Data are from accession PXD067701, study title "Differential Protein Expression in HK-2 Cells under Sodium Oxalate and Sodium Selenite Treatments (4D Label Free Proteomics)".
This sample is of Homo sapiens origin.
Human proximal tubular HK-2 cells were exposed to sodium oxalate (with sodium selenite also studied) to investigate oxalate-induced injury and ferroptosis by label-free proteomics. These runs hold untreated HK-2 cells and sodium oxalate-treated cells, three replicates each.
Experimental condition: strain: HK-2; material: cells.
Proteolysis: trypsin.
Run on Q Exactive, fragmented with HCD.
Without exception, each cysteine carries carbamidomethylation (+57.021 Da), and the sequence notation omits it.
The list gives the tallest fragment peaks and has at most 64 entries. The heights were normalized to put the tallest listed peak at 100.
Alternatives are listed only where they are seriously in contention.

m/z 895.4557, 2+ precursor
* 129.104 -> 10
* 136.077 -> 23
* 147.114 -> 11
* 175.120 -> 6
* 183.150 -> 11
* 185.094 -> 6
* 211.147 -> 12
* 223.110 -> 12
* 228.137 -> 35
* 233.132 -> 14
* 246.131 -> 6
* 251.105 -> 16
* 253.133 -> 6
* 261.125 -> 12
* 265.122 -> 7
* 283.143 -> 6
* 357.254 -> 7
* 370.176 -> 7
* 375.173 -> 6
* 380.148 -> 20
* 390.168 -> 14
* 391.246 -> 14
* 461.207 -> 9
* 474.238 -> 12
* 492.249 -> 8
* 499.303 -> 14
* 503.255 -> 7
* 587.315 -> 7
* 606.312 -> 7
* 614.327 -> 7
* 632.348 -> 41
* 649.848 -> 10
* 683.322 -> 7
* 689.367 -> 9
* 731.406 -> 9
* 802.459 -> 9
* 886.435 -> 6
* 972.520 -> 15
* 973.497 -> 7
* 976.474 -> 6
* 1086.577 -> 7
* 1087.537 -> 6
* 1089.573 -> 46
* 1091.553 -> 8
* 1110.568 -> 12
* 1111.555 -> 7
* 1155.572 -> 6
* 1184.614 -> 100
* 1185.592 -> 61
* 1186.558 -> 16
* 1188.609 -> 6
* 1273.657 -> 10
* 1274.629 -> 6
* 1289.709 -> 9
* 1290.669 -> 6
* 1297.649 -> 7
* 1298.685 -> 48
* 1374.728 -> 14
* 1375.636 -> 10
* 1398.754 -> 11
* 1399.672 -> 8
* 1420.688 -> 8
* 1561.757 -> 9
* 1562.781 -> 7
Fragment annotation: 147.114: y1 +K | 606.312: y6 | 1089.573: y10 | 185.094: b2 +SP | 370.176: b4 +GQ | 129.104: y1-18 | 683.322: b7-18
Proposed sequence: SPGQMTVPLCIGVSTDK (0.90)
Mass error: +12.2 ppm; Bond coverage: 5 of 16; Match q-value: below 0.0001; From protein: Holliday junction recognition protein (HJURP, Q8NCD3); Organism: Homo sapiens